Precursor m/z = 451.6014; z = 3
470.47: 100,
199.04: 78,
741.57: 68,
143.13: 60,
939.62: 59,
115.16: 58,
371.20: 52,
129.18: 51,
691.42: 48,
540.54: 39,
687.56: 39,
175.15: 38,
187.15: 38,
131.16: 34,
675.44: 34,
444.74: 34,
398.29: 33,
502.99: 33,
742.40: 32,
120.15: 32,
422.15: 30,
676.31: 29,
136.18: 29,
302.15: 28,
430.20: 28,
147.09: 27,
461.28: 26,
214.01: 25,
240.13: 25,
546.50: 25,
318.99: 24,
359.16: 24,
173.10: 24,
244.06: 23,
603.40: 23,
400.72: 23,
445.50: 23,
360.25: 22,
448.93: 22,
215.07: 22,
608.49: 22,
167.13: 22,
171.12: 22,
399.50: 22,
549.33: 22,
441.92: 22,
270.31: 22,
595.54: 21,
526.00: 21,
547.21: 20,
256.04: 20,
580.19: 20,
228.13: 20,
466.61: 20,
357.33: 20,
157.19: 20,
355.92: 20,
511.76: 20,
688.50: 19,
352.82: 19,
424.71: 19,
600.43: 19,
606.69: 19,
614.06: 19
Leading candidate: AALGTPTPDRLLK
Est. probability: 0.99
Modifications: none
Formula: C60H105N17O18
Precursor error: +0.0 ppm
Matched intensity: 34%
Bonds covered: 7 of 12
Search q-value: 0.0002
Annotation: [(470.47, "y8²⁺"), (741.57, "y6"), (143.13, "b2"), (939.62, "y8"), (115.16, "a2"), (371.20, "y6²⁺"), (129.18, "y1-H2O"), (187.15, "y3²⁺"), (742.40, "y6 iso1"), (422.15, "y7²⁺ or y12-H2O³⁺"), (147.09, "y1"), (549.33, "y10²⁺"), (547.21, "b11²⁺"), (256.04, "b3 or b6²⁺"), (228.13, "a3")]

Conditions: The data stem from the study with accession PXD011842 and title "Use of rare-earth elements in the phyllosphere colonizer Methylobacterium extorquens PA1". The sample comes from Methylorubrum extorquens PA1. Sample conditions: strain: PA1; material: bacterial cells; setting: in planta (Arabidopsis thaliana phyllosphere). Protein cleavage by trypsin. Fragmentation by HCD; spectra measured on Orbitrap Fusion. Fragment masses are of low resolution, good to about 0.5 m/z.